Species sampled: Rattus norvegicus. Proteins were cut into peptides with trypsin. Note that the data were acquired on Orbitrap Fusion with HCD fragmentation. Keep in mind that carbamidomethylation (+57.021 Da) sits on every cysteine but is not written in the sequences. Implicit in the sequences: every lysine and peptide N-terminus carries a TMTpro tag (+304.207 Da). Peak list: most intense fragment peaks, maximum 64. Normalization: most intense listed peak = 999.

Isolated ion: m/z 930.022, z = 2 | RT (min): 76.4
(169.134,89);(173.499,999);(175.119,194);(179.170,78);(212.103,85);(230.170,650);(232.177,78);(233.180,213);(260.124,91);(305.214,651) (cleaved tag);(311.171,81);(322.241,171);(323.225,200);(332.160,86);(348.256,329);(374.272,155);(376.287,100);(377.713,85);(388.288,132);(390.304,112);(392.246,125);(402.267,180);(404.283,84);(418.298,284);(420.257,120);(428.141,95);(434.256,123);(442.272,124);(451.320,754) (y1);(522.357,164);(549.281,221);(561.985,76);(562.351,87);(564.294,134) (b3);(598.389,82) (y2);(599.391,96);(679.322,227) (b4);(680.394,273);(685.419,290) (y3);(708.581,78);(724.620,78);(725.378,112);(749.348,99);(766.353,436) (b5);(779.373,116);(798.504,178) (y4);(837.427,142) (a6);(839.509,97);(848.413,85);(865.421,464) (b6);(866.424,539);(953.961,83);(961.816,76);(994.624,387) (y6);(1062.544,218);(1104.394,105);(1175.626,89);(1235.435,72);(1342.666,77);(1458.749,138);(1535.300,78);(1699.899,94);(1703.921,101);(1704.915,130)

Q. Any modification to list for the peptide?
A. None.

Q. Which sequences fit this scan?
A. {"GSDDSVPVISFK": "firm, 98%"}

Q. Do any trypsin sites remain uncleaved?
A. Count: 0.

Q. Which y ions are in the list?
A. y1, y2, y3, y4 and y6.